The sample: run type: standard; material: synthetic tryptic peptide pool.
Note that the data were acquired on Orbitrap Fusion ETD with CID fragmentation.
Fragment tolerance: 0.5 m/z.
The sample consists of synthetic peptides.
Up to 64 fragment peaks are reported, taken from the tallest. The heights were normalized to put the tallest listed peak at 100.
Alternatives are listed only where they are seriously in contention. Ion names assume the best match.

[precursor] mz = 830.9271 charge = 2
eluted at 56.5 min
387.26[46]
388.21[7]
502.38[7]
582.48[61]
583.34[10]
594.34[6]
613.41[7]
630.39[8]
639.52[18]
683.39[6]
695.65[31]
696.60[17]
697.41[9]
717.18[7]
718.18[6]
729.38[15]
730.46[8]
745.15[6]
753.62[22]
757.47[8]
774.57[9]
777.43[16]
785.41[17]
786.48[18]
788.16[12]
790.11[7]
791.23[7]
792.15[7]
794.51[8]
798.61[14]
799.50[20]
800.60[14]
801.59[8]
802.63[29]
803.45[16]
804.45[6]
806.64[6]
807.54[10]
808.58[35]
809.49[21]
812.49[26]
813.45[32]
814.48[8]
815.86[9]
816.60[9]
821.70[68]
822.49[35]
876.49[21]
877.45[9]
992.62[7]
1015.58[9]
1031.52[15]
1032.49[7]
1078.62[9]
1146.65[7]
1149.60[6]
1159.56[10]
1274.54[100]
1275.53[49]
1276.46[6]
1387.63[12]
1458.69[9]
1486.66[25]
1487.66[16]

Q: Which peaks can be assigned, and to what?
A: 387.26 [y3+], 502.38 [y4+], 630.39 [y5+], 729.38 [y6+], 876.49 [y7+], 582.48 [y9++], 785.41 [b7+], 1031.52 [b9+], 1159.56 [b10+], 1274.54 [b11+], 1387.63 [b12+], 1486.66 [b13+], 613.41 [y5-NH3+], 1015.58 [y8-NH3+], 1146.65 [y9-NH3+], 1458.69 [a13+], 821.70 [prec-H2O++], 388.21 [y3+ M+1], 730.46 [y6+ M+1], 877.45 [y7+ M+1], 1275.53 [b11+ M+1], 1487.66 [b13+ M+1]

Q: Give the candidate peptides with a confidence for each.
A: (pyro)-QVASEMRFVQDLVR (firm)

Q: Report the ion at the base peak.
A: m/z 1274.54 is assigned as b11+, that is, the first 11 residues (QVASEMRFVQD), charge 1+.

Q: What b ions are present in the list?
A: b7, b9, b10, b11, b12 and b13.

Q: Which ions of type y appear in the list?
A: y3, y4, y5, y6, y7 and y9.